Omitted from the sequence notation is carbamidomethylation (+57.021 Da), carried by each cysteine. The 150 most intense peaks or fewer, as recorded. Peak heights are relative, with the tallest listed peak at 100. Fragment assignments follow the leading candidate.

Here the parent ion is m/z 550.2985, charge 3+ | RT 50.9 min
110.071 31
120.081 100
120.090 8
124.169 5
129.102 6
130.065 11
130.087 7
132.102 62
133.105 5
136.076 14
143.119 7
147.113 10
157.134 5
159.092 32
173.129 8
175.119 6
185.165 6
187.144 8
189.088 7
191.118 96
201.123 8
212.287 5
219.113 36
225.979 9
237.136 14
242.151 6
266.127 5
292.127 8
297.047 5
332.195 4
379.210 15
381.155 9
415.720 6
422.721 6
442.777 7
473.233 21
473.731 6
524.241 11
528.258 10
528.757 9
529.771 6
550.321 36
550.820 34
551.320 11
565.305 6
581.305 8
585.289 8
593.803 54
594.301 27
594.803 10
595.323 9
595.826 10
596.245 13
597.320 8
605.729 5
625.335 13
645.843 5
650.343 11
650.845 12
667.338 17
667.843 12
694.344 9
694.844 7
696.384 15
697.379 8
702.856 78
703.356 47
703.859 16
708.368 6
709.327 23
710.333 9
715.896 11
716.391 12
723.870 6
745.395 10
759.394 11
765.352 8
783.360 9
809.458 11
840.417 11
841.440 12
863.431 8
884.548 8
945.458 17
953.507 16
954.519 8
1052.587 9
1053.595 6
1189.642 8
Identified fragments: 110.07 -> Imm-H | 120.08 -> Imm-F | 132.10 -> y1 | 133.11 -> y1 M+1 | 173.13 -> int. LS-CO | 191.12 -> a2 | 201.12 -> int. LS | 219.11 -> b2 | 237.14 -> int. HV | 242.15 -> int. LQ | 266.13 -> int. QH | 332.20 -> b3 | 379.21 -> int. LQH | 381.16 -> int. HQD | 581.31 -> b10²⁺ | 595.32 -> y10²⁺ | 595.83 -> y10²⁺ M+1 | 597.32 -> b5 | 625.34 -> y5 | 650.34 -> y11-H2O²⁺ | 650.85 -> y11-NH3²⁺ | 694.34 -> b12-NH3²⁺ | 694.84 -> b12-NH3²⁺ M+1 | 696.38 -> b6 | 702.86 -> b12²⁺ | 703.36 -> b12²⁺ M+1 | 703.86 -> b12²⁺ M+2 | 715.90 -> y12²⁺ | 716.39 -> y12²⁺ M+1 | 759.39 -> b13²⁺ | 809.46 -> b7 | 840.42 -> y7 | 953.51 -> y8 | 1052.59 -> y9 | 1053.60 -> y9 M+1 | 1189.64 -> y10
Peptide: AFLQHVLSQHQDLL
Confidence: confident, 99%
Calculated monoisotopic mass: 1647.8733 Da | Mass error: +0.2 ppm | Explained intensity: 55% | Cleavages seen: 10 of 13 | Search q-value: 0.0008 | Measured neutral mass: 1647.874 Da | Specificity: one end was not made by the enzyme

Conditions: The specimen is from Scophthalmus maximus. Proteins were digested with trypsin. How were the spectra acquired? On Q Exactive HF, using HCD.